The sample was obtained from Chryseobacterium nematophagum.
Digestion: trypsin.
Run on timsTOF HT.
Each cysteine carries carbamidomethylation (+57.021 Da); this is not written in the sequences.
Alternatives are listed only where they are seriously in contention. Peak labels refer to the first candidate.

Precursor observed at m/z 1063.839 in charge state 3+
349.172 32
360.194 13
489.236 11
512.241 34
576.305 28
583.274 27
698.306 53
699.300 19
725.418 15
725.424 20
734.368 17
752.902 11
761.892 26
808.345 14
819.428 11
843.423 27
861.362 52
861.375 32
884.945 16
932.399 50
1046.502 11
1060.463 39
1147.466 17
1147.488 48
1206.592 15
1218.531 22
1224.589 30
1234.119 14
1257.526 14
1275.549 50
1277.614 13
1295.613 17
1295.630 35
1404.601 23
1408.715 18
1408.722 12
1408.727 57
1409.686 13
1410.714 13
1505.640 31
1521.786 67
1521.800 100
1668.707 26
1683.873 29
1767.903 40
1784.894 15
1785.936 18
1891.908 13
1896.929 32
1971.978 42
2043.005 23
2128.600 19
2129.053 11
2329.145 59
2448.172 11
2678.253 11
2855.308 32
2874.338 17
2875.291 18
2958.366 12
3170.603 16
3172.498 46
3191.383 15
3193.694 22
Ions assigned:
y3: 349.17
y4: 512.24
b5: 576.31
y5: 583.27
y6: 698.31
b7: 734.37
y7: 861.36
y8: 932.40
y9: 1060.46
y10: 1147.49
b11-18: 1206.59
y11: 1218.53
b11: 1224.59
y12-18: 1257.53
y12: 1275.55
b12-18: 1277.61
b12: 1295.63
y13: 1404.60
b13: 1408.72
y14: 1505.64
b14: 1521.80
y15: 1668.71
b16-18: 1767.90
b16: 1785.94
b17-18: 1896.93
b18: 1971.98
b19: 2043.01
b22: 2329.15
b25: 2678.25
y26: 2874.34
y27-17: 2958.37
Likeliest peptide: LTTPYGTFNTQAIIYTQ(+0.98)GASQAYDAYDSK
Posterior probability: 99%
Not ruled out: none
Formula: C143H209N33O50 | Calculated monoisotopic mass: 3188.4826 Da | Backbone bonds with an ion: 19 of 28 | Observed mass: 3188.495 Da